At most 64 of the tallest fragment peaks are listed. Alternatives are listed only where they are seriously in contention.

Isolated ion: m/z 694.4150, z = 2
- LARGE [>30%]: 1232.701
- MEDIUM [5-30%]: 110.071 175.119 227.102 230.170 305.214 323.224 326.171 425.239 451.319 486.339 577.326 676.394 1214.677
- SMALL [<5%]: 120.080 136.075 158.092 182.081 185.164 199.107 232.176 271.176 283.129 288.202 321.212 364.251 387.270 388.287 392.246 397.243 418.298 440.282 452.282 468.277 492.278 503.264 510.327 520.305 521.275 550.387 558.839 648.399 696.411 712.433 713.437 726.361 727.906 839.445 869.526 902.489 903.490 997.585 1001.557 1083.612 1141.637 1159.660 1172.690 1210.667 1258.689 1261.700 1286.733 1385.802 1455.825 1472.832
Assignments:
175.119,y1
288.202,y2
387.270,y3
486.339,y4
712.433,y6
392.246,b1
520.305,b3
577.326,b4
676.394,b5
902.489,b7
1001.557,b8
158.092,y1-NH3
271.176,y2-NH3
364.251,a1
648.399,a5
326.171,VPE internal
425.239,VPEV internal
305.214,tag ion
ID: (tmtpro)-SGAGVPEVVLR
Conf.: almost certain
Modified residues: a TMTpro tag on the N-terminus | Molecular formula: C55[13C]7H107N15[15N]2O18 | Mass error: -0.1 ppm | Explained intensity: 29% | Bonds covered: 8 of 10 | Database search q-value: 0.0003 | From protein: Nicastrin (Ncstn, P57716) | Protein positions: 403-413 | Organism: Mus musculus

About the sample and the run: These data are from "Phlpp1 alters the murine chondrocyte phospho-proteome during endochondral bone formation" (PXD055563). The analysed material came from Mus musculus. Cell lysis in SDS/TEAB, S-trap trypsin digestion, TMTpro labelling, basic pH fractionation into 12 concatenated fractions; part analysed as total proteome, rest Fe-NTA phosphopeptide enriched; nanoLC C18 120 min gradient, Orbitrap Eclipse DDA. Sample conditions: material: chondrocytes; extract: total protein (unenriched); fraction: 01. Proteins were subjected to digestion with trypsin.